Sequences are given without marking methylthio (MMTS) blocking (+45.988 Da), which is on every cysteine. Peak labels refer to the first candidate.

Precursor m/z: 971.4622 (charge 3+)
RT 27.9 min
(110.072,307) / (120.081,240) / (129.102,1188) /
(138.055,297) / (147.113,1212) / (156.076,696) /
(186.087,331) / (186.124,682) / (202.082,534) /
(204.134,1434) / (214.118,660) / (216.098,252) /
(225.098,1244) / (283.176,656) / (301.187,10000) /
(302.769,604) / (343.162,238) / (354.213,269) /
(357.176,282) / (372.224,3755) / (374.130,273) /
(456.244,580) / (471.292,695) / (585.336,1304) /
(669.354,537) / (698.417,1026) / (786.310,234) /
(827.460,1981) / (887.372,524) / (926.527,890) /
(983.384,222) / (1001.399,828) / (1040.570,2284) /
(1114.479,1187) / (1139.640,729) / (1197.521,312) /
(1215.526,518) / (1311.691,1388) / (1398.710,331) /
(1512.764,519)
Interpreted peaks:
y(1)	147.113
y(2)	204.134
y(3)	301.187
y(4)	372.224
y(5)	471.292
y(6)	585.336
y(7)	698.417
y(8)	827.460
y(9)	926.527
y(10)	1040.570
y(11)	1139.640
y(13)	1311.691
y(14)	1398.710
y(15)	1512.764
b(6)	786.310
b(8)	1001.399
b(9)	1114.479
b(10)	1215.526
b(16)++	887.372
y(1)-H2O	129.102
y(2)-H2O	186.124
y(3)-H2O	283.176
y(4)-H2O	354.213
b(8)-H2O	983.384
b(10)-H2O	1197.521
a(2)	225.098
int GQ	186.087
int NS	202.082
int VN	214.118
int SQ	216.098
int NVE	343.162
int EIN	357.176
int NSGD	374.130
int NVEI	456.244
imm(H)	110.072
Candidate: N[+0.9840]HKEEM[+15.9949]SQLTGQNSGDVNVEINVAPGK - 60%; alternatively N[+0.9840]H[+15.9949]KEEMSQLTGQNSGDVNVEINVAPGK - 5%
The doubt is over which residue is modified.
Measured neutral mass: 2911.365 Da

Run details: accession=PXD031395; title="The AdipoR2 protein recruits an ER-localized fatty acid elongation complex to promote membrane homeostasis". Species listed for the study: Caenorhabditis elegans and Homo sapiens. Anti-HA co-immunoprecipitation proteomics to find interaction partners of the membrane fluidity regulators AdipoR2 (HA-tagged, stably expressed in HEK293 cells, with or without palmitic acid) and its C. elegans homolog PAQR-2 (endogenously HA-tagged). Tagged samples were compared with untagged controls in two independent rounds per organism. Anti-HA immunoprecipitation, glycine elution; FASP (worms) or S-Trap (HEK293) trypsin digestion, C18 desalting; nanoLC C18 reversed-phase, data-dependent acquisition on Q Exactive HF (HCD) or Orbitrap Fusion (CID, ion trap); Proteome Discoverer/Mascot search. Proteolysis was carried out with trypsin. Ions fragmented via HCD.